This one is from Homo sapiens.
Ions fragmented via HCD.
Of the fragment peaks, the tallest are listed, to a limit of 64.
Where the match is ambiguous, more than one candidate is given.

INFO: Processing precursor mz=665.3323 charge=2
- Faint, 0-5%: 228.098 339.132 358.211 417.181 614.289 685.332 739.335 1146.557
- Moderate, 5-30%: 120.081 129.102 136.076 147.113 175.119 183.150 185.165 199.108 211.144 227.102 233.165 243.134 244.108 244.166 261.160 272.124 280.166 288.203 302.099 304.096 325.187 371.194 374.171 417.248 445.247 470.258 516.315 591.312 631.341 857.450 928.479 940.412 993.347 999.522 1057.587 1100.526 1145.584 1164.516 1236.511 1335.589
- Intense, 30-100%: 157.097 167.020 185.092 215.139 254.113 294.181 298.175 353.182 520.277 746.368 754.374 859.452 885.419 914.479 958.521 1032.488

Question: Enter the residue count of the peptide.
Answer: A total of 11 residues.

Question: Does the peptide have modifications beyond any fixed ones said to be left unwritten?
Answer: None to report.

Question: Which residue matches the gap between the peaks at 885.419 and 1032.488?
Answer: That is a gap of 147.069, so it matches phenylalanine (F) (residue mass 147.068).

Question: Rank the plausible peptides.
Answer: SPIFMYAPEFK
Match confidence: 0.99

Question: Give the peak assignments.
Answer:
ion	m/z
y1	147.113
y2	294.181
y4	520.277
y5	591.312
y6	754.374
y7	885.419
y8	1032.488
y9	1145.584
b2	185.092
b3	298.175
b4	445.247
y1-18	129.102
b3-18	280.166
a2	157.097
a4	417.248
internal PIF	358.211
internal PEF	374.171
imm. F	120.081
imm. Y	136.076

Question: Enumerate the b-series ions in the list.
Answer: b2, b3 and b4.

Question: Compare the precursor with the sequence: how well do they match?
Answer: m/z (calc) = 665.3310; error = +1.9 ppm.